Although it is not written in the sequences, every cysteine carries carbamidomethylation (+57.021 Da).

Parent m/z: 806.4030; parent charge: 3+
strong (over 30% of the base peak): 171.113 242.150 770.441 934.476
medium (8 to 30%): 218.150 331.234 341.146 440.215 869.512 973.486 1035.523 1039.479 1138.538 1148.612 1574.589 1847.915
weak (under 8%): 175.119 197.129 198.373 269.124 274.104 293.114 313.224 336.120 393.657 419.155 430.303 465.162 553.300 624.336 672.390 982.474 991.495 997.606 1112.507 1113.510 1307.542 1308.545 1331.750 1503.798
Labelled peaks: b(2) = 171.113 | y(2) = 218.150 | b(3) = 242.150 | y(3)-H2O = 313.224 | y(3) = 331.234 | PNE internal = 341.146 | y(4) = 430.303 | VPNE internal = 440.215 | PNEVI internal = 553.300 | PNEVIA internal = 624.336 | y(7) = 770.441 | y(8) = 869.512 | y(9) = 997.606 | y(16) = 1847.915
Assignment: VAAVNDCGQGDWFKVPNEVIAK, probability 90%
Explained intensity: 43%; Bonds covered: 9 of 21; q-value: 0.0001

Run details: The sample was obtained from Schistosoma mansoni. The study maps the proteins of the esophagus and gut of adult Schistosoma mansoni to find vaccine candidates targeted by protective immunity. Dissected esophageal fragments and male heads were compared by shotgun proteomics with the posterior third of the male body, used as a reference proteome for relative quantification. Experimental condition: material: esophageal fragment; time: adult, 45 days after mouse infection. The protease used was trypsin.